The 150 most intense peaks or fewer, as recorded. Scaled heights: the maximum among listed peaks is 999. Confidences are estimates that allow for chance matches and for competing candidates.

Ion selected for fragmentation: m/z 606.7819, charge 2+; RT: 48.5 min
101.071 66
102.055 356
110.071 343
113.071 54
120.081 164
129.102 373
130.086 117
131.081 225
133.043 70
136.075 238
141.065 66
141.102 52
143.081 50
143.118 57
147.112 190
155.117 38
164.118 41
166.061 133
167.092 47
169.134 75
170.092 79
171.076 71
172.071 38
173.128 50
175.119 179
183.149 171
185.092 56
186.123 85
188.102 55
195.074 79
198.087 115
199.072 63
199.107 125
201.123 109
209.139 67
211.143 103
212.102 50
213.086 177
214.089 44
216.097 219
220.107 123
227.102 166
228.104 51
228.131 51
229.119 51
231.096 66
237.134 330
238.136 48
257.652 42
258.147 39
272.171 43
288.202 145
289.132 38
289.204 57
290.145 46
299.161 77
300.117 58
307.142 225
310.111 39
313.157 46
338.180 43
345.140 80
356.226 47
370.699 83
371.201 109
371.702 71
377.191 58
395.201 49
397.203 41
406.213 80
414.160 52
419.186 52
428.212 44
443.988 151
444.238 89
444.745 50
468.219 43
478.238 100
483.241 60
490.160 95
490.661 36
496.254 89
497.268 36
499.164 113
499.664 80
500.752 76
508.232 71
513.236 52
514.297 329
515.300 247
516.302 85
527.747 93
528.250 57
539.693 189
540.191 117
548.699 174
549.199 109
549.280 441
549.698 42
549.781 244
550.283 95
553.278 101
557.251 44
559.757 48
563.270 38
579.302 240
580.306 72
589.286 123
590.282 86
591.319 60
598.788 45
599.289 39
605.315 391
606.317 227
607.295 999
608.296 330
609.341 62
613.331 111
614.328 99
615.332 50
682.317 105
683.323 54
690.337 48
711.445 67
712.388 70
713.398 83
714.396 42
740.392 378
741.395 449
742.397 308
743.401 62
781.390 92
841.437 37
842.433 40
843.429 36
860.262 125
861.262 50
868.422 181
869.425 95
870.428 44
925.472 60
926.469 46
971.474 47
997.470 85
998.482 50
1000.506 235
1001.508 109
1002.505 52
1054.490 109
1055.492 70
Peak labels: 147.112 (y1); 307.142 (y2); 406.213 (y3); 553.278 (y4); 682.317 (y5); 781.390 (y6); 868.422 (y7); 997.470 (y8); 1054.490 (y9); 527.747 (y9++); 216.097 (b2); 345.140 (b3); 129.102 (y1-H2O); 130.086 (y1-NH3); 289.132 (y2-H2O); 198.087 (b2-H2O); 414.160 (b4-H2O); 513.236 (b5-H2O); 131.081 (a1); 188.102 (a2); 102.055 (immonium E); 120.081 (immonium F); 133.043 (immonium C(cam)); 528.250 (y9++ 13C); 683.323 (y5 13C); 869.425 (y7 13C); 870.428 (y7 13C2); 998.482 (y8 13C); 1055.492 (y9 13C)
Candidate: [+57.0215]-TGESVEFVC[+57.0215]K
Confidence: 0.80
Lower-ranked matches: -

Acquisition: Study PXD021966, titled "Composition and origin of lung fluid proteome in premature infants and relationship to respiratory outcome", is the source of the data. Sample organism: Homo sapiens. Recorded for this sample: material: blood plasma; clinical group: intubated premature infant with lung injury. The digest was prepared with trypsin. Data were collected with HCD fragmentation on Q Exactive.